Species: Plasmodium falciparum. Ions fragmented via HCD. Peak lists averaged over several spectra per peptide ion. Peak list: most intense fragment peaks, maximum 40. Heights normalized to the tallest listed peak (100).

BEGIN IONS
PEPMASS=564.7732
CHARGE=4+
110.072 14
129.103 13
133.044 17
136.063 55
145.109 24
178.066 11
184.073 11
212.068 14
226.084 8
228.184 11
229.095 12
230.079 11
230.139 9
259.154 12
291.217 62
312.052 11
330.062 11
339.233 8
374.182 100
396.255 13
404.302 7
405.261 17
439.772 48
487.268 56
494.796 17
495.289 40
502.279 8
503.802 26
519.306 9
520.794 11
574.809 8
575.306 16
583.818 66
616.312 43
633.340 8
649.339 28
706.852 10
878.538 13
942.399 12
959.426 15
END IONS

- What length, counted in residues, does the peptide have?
  It has 15 residues.

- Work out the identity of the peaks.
  291.217 = y1 +K[+144.1021] | 339.233 = y3^2 +NK[+144.1021] | 396.255 = y4^2 +N | 878.538 = y5 +S | 439.772 = y5^2 | 503.802 = y6^2 +Q | 583.818 = y7^2 +C[+57.0215] | 649.339 = y8^2 +M | 706.852 = y9^2 +D | 259.154 = b1 +[+144.1021]-N | 374.182 = b2 +D | 487.268 = b3 +I | 616.312 = b4 +E | 959.426 = b7 +NND | 494.796 = y6-H2O^2 | 495.289 = y6-NH3^2 | 574.809 = y7-H2O^2 | 575.306 = y7-NH3^2 | 942.399 = b7-NH3 | 229.095 = NN internal | 230.079 = ND internal | 133.044 = immonium C(cam) | 145.109 = intact tag

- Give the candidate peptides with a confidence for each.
  [+144.1021]-NDIENNDMC[+57.0215]QSNNK[+144.1021]K[+144.1021]
Probability: 98%
Other candidates: -

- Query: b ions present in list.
  b1, b2, b3, b4 and b7.

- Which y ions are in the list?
  y1, y3, y4, y5, y6, y7, y8 and y9.

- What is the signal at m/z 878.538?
  m/z 878.538 is identified as y5, representing the last 5 residues (SNNKK), charge 1+.